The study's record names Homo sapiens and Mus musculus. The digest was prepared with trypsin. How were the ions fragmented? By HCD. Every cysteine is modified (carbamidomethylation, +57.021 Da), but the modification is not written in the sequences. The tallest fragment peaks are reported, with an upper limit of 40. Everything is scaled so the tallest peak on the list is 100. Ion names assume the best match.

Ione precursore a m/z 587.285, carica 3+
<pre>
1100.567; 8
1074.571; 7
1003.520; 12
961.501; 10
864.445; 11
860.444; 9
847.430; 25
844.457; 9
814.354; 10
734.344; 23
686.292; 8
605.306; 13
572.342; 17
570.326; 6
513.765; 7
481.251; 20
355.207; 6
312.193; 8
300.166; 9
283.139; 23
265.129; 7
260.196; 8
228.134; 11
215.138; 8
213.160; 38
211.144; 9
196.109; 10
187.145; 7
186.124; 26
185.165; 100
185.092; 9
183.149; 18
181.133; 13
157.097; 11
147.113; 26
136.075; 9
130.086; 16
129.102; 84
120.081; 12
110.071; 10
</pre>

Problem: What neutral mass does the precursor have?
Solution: 1758.833 Da; that is (m/z − 1.00728) times 3.

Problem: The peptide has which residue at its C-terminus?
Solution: Lysine, i.e. K.

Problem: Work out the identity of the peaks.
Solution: immonium H at 110.07 | y1-H2O at 129.10 | y1-NH3 at 130.09 | immonium Y at 136.08 | y1 at 147.11 | a2 at 157.10 | b2 at 185.09 | int(VAG) at 228.13 | y3 at 355.21 | y5 at 605.31 | b7 at 686.29 | y6 at 734.34 | b9 at 814.35 | y7 at 847.43 | y9 at 1003.52 | y10 at 1074.57

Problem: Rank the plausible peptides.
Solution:
- SPSAEDVAGVLESYHAK 99%

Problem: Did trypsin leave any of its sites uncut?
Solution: It has none.

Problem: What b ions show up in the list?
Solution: b2, b7 and b9.

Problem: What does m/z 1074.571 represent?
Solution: m/z 1074.571 represents y10, namely the last 10 residues (AGVLESYHAK), charge 1+.

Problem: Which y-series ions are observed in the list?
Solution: y1, y3, y5, y6, y7, y9 and y10.